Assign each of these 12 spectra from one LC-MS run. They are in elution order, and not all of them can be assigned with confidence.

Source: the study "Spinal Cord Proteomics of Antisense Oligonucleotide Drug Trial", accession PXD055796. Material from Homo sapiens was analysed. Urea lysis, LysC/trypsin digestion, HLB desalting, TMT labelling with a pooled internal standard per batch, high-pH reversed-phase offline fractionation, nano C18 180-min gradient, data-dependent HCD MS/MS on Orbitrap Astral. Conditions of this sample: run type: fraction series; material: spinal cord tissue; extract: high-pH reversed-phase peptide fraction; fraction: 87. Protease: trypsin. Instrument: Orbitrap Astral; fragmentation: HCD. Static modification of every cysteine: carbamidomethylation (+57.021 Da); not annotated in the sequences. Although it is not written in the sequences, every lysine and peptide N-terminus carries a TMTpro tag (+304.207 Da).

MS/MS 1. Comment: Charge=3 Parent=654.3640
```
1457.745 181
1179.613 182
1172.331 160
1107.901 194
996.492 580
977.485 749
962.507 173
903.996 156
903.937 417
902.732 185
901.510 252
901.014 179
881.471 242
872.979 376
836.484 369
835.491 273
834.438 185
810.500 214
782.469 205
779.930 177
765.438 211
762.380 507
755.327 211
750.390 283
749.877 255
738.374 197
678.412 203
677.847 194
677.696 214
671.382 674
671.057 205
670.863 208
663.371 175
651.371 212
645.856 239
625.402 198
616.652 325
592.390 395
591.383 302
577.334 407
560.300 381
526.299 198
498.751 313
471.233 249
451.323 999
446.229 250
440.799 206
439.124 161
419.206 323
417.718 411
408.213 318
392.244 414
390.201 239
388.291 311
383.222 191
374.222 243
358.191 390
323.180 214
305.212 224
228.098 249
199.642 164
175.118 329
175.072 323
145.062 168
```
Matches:
#1 SPSSSTGSIASSRK selected as M+1 (confidence 45%)
Identified fragments:
  305.212 tag ion
  392.244 b1
  451.323 y1
  663.371 b4
  750.390 b5
  835.491 y5-NH3
  977.485 b8-H2O
  1179.613 b10

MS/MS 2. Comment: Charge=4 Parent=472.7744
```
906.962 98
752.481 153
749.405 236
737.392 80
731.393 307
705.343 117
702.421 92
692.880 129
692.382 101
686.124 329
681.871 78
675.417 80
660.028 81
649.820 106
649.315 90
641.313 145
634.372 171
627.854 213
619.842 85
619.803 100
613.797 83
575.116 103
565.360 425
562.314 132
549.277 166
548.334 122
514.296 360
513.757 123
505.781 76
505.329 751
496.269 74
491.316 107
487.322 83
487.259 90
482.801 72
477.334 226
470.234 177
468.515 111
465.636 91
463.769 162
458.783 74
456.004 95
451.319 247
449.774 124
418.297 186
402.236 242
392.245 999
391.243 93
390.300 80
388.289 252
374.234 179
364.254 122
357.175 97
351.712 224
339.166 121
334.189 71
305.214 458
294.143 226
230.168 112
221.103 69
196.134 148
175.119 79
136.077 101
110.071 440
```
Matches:
#1 SLED[Dehydrated]LQLTHNK (confidence 55%)
#2 SLEDLQLT[Dehydrated]HNK (confidence 25%)
Same sequence; the site is what is uncertain.
Protein: Lumican (LUM, P51884); Location: 138-148; Organism: Homo sapiens
Identified fragments, assuming the first:
  110.071 immonium H
  305.214 tag ion
  339.166 int. D[Dehydrated]LQ
  351.712 y3^2
  364.254 a1
  392.245 b1
  402.236 y4^2
  449.774 y5-H2O^2
  451.319 y1
  458.783 y5^2
  468.515 prec-NH3^4
  477.334 a2
  487.322 b2-H2O
  505.329 b2
  514.296 y6-NH3^2
  548.334 y2-NH3
  565.360 y2
  627.854 y8^2
  634.372 b3
  692.382 y9^2
  692.880 y9^2 13C
  702.421 y3
  731.393 b4

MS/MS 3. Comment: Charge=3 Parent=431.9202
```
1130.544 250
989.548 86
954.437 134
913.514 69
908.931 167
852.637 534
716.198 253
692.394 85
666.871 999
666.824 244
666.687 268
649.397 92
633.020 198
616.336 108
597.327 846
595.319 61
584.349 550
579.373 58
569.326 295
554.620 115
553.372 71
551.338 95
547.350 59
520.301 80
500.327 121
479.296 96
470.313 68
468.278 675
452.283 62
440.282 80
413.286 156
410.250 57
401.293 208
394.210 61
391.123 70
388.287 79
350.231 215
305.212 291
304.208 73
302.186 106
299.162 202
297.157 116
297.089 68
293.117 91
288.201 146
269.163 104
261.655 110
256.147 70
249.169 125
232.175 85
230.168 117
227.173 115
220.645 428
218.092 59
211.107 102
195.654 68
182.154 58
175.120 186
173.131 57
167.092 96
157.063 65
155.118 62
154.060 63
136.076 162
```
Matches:
#1 YEINS[Dehydrated]LIR (confidence 90%)
Theoretical neutral mass: 1292.7413 Da; Protein: Versican core protein (VCAN, P13611); Location: 3315-3322; Organism: Homo sapiens
Identified fragments:
  136.076 immonium Y
  175.120 y1
  288.201 y2
  297.157 int. INS[Dehydrated]
  401.293 y3
  440.282 a1
  468.278 b1
  470.313 y4
  569.326 a2
  584.349 y5
  597.327 b2
  692.394 b3-H2O
  989.548 b6-NH3

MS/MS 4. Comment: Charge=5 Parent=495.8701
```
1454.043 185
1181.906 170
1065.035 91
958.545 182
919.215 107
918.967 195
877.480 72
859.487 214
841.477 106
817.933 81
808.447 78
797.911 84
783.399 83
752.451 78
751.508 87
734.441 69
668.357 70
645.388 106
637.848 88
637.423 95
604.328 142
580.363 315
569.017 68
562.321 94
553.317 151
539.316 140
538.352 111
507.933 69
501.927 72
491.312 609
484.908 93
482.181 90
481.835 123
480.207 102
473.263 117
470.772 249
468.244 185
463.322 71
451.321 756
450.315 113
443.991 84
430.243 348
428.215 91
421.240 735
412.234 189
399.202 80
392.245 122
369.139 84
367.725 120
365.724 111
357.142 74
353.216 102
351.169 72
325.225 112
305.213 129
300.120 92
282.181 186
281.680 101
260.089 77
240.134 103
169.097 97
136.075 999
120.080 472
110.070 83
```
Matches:
#1 SVPT[Dehydrated]STVFYPSDGVATEK (confidence 15%)
#2 SVPTST[Dehydrated]VFYPSDGVATEK (confidence 15%)
#3 SVPTS[Dehydrated]TVFYPSDGVATEK (confidence 10%)
Same sequence; the site is what is uncertain.
Identified fragments, assuming the first:
  120.080 immonium F
  136.075 immonium Y
  260.089 int. SDG
  281.680 y2-H2O^2
  300.120 int. PSD
  305.213 tag ion
  357.142 int. PSDG
  367.725 y4-H2O^2
  392.245 b1
  451.321 y1
  463.322 a2
  468.244 int. PT[Dehydrated]STV
  491.312 b2
  580.363 y2
  604.328 y9^2
  734.441 y4-H2O
  752.451 y4
  841.477 b6-H2O
  859.487 b6
  958.545 b7

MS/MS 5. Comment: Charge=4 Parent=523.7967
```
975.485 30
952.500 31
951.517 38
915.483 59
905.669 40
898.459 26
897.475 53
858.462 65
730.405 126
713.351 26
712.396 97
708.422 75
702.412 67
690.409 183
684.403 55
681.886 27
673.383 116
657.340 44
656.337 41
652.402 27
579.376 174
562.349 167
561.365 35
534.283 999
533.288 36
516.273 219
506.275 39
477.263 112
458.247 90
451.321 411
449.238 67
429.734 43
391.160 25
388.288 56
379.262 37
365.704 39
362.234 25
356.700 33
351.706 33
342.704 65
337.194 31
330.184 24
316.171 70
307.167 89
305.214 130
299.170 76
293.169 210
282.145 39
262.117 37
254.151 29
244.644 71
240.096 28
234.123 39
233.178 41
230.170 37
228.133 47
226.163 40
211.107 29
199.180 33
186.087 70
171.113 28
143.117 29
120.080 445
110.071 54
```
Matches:
#1 GDGPVQGIINFE[Dehydrated]QK (confidence 80%)
Identified fragments:
  120.080 immonium F
  143.117 int. GI-CO
  171.113 int. GI
  186.087 int. QG
  226.163 y1^2
  228.133 int. VQ
  234.123 int. NF-CO
  240.096 int. E[Dehydrated]Q
  254.151 int. GPV
  262.117 int. NF
  299.170 int. QGI
  305.214 tag ion
  337.194 y3-NH3^2
  362.234 b1
  451.321 y1
  477.263 b2
  516.273 b3-H2O
  534.283 b3
  561.365 y2-H2O
  562.349 y2-NH3
  579.376 y2
  673.383 y3-NH3
  681.886 y9^2
  690.409 y3
  702.412 a5
  712.396 b5-H2O
  730.405 b5
  858.462 b6
  897.475 b7-H2O
  898.459 b7-NH3
  915.483 b7
  951.517 y5

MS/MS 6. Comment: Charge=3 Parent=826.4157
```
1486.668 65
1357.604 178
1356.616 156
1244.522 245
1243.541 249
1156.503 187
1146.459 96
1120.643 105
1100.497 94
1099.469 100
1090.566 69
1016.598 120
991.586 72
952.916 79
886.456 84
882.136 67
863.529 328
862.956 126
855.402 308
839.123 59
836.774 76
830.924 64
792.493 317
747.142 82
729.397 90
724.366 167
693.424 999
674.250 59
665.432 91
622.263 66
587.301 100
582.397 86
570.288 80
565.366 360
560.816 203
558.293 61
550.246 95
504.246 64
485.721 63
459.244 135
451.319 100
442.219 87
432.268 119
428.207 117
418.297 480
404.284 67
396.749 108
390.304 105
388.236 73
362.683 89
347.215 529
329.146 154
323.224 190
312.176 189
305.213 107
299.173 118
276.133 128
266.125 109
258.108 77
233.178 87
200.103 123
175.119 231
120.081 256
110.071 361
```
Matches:
#1 IFQVAQELSGEDMHQFHR selected as M+1 (confidence 99%)
Theoretical neutral mass: 2475.2290 Da; Protein: Translin-associated protein X (TSNAX, Q99598); Location: 101-118; Organism: Homo sapiens
Identified fragments:
  110.071 immonium H
  120.081 immonium F
  175.119 y1
  200.103 int. AQ
  258.108 int. QE
  266.125 int. HQ
  276.133 int. FQ
  299.173 int. QVA
  305.213 tag ion
  312.176 y2
  329.146 int. AQE
  362.683 y5^2
  390.304 a1
  418.297 b1
  428.207 y6^2
  442.219 y3-NH3
  459.244 y3
  485.721 y7^2
  550.246 y8^2
  565.366 b2
  570.288 y4-NH3
  587.301 y4
  622.263 y10^2
  665.432 a3
  693.424 b3
  724.366 y5
  792.493 b4
  855.402 y6
  863.529 b5
  991.586 b6
  1099.469 y8
  1120.643 b7
  1156.503 y9
  1243.541 y10
  1356.616 y11

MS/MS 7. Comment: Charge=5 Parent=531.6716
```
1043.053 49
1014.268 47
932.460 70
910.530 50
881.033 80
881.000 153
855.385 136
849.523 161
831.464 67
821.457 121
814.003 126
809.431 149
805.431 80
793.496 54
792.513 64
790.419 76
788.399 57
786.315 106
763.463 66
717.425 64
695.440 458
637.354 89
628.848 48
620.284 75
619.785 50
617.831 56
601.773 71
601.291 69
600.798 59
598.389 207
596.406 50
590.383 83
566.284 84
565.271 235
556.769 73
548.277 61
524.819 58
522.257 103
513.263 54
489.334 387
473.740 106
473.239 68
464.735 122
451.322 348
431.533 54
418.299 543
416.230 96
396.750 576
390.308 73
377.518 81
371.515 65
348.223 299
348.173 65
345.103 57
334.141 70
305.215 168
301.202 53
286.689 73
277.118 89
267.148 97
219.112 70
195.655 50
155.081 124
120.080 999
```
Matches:
#1 LATGSDDNCAAFFEGPPFK selected as M+2 (confidence 90%)
Theoretical neutral mass: 2651.3187 Da; Protein: WD repeat-containing protein 1 (WDR1, O75083); Location: 162-180; Organism: Homo sapiens
Identified fragments:
  120.080 immonium F
  155.081 int. GP
  219.112 int. AF
  277.118 int. FE
  305.215 tag ion
  334.141 int. FEG
  345.103 int. DDN
  348.223 y3^2
  390.308 a1
  396.750 y4^2
  418.299 b1
  451.322 y1
  489.334 b2
  590.383 b3
  598.389 y2
  695.440 y3
  831.464 b6-H2O
  849.523 y5

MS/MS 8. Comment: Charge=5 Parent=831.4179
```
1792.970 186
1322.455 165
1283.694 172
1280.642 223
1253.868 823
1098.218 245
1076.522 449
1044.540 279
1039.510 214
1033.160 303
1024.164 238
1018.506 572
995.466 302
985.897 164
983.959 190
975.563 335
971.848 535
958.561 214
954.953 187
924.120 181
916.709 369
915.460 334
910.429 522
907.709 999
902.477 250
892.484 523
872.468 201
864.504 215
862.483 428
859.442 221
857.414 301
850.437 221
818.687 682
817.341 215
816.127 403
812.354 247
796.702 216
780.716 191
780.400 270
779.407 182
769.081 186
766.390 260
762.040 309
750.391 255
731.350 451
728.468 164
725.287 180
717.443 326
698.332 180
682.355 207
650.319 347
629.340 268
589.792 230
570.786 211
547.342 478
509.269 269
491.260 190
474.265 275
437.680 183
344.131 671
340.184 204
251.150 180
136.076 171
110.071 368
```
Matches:
#1 ELLDSLPMDAYTHGCILHPELTVDSM[Oxidation]IPAYATTR selected as M+2 (confidence 35%)
#2 ELLDSLPM[Oxidation]DAYTHGCILHPELTVDSMIPAYATTR selected as M+2 (confidence 15%)
Same sequence; the site is what is uncertain.
Identified fragments, assuming the first:
  110.071 immonium H
  136.076 immonium Y
  547.342 b2
  682.355 y6
  779.407 y7
  862.483 b5
  892.484 y8
  915.460 b14-H2O^2
  975.563 b6
  995.466 b15-H2O^2
  1039.510 y9

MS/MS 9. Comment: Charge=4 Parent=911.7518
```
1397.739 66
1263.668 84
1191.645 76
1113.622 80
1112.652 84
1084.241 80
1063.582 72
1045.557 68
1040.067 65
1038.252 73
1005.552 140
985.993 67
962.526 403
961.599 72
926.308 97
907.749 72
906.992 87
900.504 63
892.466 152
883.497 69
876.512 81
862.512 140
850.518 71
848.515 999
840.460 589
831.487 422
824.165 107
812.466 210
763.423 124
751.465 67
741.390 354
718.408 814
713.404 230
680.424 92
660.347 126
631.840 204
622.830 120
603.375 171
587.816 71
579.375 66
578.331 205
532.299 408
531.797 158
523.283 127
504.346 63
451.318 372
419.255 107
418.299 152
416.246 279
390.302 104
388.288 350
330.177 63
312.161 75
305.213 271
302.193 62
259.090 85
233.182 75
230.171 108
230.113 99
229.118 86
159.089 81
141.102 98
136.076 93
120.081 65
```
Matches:
#1 NIADLMTQAGVEELESENKIPATQK selected as M+2 (confidence 99%)
Theoretical neutral mass: 3640.9804 Da; Protein: Heat shock factor-binding protein 1 (HSBP1, O75506); Location: 51-75; Organism: Homo sapiens
Identified fragments:
  229.118 int. DL
  230.113 int. TQ
  259.090 int. EE
  305.213 tag ion
  416.246 y5-NH3^2
  419.255 b1
  451.318 y1
  504.346 a2
  579.375 y2
  603.375 b3
  680.424 y3
  718.408 b4
  751.465 y4
  763.423 int. SENK
  831.487 b5
  848.515 y5
  862.512 y10^2
  906.992 prec-NH3^4
  961.599 y6
  962.526 b6
  1045.557 b7-H2O
  1063.582 b7
  1191.645 b8
  1397.739 b20^2

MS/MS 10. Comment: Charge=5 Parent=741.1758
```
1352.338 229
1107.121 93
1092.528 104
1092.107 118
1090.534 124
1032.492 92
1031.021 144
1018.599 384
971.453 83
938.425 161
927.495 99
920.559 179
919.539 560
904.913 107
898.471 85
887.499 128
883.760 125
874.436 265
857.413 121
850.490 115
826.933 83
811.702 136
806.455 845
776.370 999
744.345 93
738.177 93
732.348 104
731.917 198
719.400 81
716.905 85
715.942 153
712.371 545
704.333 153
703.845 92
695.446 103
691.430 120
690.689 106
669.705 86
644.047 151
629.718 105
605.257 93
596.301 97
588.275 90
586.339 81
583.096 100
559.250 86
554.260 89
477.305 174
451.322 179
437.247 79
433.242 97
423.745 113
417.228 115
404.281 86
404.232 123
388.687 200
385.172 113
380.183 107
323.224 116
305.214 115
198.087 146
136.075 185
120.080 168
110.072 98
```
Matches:
#1 ATLTDLVPGTEYGVGISAVMN[Deamidated]SQQSVPATM[Oxidation]NAR selected as M+2 (confidence 65%)
#2 ATLTDLVPGTEYGVGISAVMNSQ[Deamidated]QSVPATM[Oxidation]NAR selected as M+2 (confidence 20%)
Protein: Tenascin-R (TNR, Q92752); Location: 651-683; Organism: Homo sapiens
Identified fragments, assuming the first:
  136.075 immonium Y
  305.214 tag ion
  385.172 int. PGTE
  388.687 y7^2
  477.305 b2
  605.257 int. PGTEYG
  691.430 b4
  712.371 y7-CH4SO
  776.370 y7
  806.455 b5
  857.413 y8-H2O
  898.471 y9-CH4SO
  904.913 y17^2
  919.539 b6
  1018.599 b7
  1090.534 y10

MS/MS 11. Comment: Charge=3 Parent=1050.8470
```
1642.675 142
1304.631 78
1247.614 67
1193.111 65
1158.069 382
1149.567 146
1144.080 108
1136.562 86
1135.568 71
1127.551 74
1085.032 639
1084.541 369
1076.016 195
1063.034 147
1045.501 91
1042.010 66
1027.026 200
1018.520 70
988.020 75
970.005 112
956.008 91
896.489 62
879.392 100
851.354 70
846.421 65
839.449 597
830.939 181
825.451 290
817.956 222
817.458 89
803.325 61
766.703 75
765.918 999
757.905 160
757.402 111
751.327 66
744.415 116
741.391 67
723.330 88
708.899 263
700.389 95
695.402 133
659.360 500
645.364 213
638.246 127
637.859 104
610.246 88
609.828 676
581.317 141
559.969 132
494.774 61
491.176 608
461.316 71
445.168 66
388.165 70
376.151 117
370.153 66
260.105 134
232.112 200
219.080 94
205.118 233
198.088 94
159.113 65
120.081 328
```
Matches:
#1 RRDTAQQ[Deamidated]GVVNFPYDDFIQCVMSV (confidence 35%)
#2 RRDTAQ[Deamidated]QGVVNFPYDDFIQCVMSV (confidence 35%)
Same sequence; the site is what is uncertain.
Identified fragments, assuming the first:
  120.081 immonium F
  205.118 y2
  219.080 int. MS
  232.112 int. CV-CO
  260.105 int. CV
  376.151 int. PYD
  388.165 int. QCV
  461.316 b1
  491.176 int. PYDD
  581.317 b7^2
  609.828 b8^2
  638.246 int. PYDDF
  659.360 b9^2
  700.389 b10-NH3^2
  708.899 b10^2
  751.327 int. PYDDFI
  757.402 b11-NH3^2
  757.905 b11-NH3^2 13C
  765.918 b11^2
  830.939 b12-NH3^2
  839.449 b12^2
  1018.520 b15-NH3^2
  1027.026 b15^2
  1076.016 b16-NH3^2
  1084.541 b16^2
  1149.567 b17-NH3^2
  1158.069 b17^2

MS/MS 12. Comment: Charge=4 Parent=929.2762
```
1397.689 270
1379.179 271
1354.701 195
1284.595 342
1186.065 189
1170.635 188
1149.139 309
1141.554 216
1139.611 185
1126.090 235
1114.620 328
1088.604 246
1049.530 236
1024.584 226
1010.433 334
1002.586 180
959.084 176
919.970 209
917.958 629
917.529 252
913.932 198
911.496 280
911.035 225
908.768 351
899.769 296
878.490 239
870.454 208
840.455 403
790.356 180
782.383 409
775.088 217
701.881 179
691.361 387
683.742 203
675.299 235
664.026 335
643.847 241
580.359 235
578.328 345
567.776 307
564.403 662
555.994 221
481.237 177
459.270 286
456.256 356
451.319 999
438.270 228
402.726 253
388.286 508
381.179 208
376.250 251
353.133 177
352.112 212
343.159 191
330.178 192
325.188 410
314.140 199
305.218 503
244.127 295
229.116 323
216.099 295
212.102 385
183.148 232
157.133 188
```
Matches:
#1 AAEDLLSQIQENYQKPLEELEVLK selected as M+1 (confidence 85%)
Theoretical neutral mass: 3712.0756 Da; Protein: Laminin subunit alpha-1 (LAMA1, P25391); Location: 1724-1747; Organism: Homo sapiens
Identified fragments:
  376.250 b1
  451.319 y1
  564.403 y2
  691.361 b4
  917.529 b6
  959.084 y11-NH3^2
  1114.620 b8-H2O
  1170.635 b15^2